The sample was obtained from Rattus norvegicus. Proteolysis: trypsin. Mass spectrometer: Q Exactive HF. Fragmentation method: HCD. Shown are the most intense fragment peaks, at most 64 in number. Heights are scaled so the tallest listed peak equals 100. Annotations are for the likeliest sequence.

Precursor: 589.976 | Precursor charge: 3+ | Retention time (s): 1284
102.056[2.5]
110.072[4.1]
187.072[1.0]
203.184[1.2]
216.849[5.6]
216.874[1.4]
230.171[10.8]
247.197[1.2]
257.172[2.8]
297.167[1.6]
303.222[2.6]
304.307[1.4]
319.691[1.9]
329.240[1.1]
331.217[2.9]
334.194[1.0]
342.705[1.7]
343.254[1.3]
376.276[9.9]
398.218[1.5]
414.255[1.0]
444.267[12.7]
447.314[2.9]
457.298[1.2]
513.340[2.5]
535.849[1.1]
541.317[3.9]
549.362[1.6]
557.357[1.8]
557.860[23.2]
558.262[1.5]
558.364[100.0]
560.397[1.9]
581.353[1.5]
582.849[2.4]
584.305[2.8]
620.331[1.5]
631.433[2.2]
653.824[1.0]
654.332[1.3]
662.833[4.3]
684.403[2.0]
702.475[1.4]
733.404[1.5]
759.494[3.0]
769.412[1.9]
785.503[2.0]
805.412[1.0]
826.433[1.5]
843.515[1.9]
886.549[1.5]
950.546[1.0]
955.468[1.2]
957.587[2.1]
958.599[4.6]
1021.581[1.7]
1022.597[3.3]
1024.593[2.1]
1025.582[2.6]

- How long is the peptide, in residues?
  12 residues.

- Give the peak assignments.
    376.276 y1
  513.340 y2
  257.172 y2^2
  684.403 y4
  342.705 y4^2
  662.833 y10^2
  329.240 b1
  444.267 b2
  541.317 b3
  769.412 b5
  826.433 b6
  955.468 b7
  334.194 y4-NH3^2
  398.218 y5-H2O^2
  653.824 y10-H2O^2
  584.305 prec-NH3^3
  102.056 immonium E
  110.072 immonium H
  230.171 cleaved tag

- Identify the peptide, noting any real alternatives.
  [TMT6plex]-VDPPMGEEGNHK[TMT6plex] - 99%